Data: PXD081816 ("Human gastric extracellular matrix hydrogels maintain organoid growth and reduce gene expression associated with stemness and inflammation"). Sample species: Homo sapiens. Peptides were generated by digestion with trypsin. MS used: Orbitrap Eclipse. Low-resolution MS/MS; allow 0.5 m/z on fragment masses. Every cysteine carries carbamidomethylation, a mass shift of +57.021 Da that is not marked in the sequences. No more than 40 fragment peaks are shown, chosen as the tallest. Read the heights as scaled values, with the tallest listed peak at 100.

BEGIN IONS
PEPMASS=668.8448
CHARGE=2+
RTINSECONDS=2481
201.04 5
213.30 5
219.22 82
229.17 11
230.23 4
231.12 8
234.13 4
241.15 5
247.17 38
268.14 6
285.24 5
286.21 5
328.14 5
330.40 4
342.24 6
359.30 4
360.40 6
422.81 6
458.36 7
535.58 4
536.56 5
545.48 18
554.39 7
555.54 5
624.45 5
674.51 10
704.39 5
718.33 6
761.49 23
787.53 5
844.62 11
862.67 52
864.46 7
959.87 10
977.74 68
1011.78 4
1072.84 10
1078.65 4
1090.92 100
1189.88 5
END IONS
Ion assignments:
* 977.74 = y8+
* 1090.92 = y9+
* 247.17 = b2+
* 360.40 = b3+
* 718.33 = b6+
* 959.87 = y8-H2O+
* 1072.84 = y9-H2O+
* 229.17 = b2-H2O+
* 342.24 = b3-H2O+
* 219.22 = a2+
Interpretation: [Acetyl]-M[Oxidation]GLRTTKQMGR
ID confidence: less likely
Other candidates: EESFGPIMVISK - less likely